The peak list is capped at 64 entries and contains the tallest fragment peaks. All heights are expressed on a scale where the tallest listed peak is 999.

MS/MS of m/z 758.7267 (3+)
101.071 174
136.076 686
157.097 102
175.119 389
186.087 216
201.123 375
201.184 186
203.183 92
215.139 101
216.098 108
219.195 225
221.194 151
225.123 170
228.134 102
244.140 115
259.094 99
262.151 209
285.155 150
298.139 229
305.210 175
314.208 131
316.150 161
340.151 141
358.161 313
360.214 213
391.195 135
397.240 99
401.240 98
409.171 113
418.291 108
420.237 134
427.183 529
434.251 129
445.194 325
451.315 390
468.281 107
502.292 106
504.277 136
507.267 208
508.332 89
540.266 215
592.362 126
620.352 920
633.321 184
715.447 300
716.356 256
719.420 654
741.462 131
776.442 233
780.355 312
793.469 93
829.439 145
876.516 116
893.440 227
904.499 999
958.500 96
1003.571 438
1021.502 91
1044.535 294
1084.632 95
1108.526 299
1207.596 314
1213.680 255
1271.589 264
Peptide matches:
1) (+304.21)-DSIVGQVYSQIM(+15.99)Q(+0.98)IESR (0.99)
Formula: C90[13C]7H160N25[15N]O34S | Monoisotopic mass: 2273.1516 Da | Matched intensity: 62% | Source protein: magnesium chelatase (CHLH, B5Y3F4) | Position in protein: 750-766 | Taxon: Phaeodactylum tricornutum | Residues the ladder does not order: none
What each peak is:
  101.071 imm Q
  136.076 imm Y
  157.097 internal-VG
  175.119 y1+
  186.087 internal-GQ
  201.123 internal-SI
  216.098 internal-SQ
  228.134 internal-QV
  244.140 y2-H2O+
  262.151 y2+
  285.155 internal-VGQ
  305.210 intact tag
  391.195 y3+
  420.237 b1+
  504.277 y4+
  507.267 b2+
  592.362 a3+
  620.352 b3+
  633.321 y5+
  716.356 y6-CH4SO+
  719.420 b4+
  776.442 b5+
  780.355 y6+
  829.439 y7-CH4SO+
  893.440 y7+
  904.499 b6+
  1003.571 b7+
  1021.502 y8+
  1044.535 y9-CH4SO+
  1108.526 y9+
  1207.596 y10-CH4SO+
  1271.589 y10+

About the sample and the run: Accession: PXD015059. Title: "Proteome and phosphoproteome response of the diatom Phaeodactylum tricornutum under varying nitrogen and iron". In terms of species, the sample is from Phaeodactylum tricornutum. Sample conditions: material: cells. Digestion enzyme: trypsin. The mass spectrometer was LTQ Orbitrap Velos.